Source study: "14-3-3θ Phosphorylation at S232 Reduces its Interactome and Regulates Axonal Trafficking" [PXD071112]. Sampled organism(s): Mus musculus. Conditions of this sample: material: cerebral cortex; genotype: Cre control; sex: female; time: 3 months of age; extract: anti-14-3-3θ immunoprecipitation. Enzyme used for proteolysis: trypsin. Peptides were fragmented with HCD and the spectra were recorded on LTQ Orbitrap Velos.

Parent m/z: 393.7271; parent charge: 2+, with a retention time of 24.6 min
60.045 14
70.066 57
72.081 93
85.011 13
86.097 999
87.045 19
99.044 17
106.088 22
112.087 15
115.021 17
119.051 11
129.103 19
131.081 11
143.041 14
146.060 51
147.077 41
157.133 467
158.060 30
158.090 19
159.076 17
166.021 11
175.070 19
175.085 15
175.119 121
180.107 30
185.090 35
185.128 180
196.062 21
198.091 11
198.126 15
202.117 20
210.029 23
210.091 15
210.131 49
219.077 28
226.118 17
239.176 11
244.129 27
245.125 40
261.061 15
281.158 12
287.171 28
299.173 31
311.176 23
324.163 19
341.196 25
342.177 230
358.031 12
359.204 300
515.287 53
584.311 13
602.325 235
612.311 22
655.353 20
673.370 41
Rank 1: LASGVP(+15.99)AR
ID confidence: likely
Close rivals: nothing close
Fragment assignments:
  175.119 y1
  359.204 y3
  515.287 y5
  602.325 y6
  185.128 b2
  158.090 y1-NH3
  341.196 y3-H2O
  342.177 y3-NH3
  584.311 y6-H2O
  655.353 y7-H2O
  157.133 a2
  131.081 int(AS-CO)
  159.076 int(AS)
  185.090 int(P(+15.99)A)
  226.118 int(SGV-H2O)
  244.129 int(SGV)
  60.045 imm S
  70.066 imm P
  72.081 imm V
  86.097 imm L/I
  112.087 imm R-NH3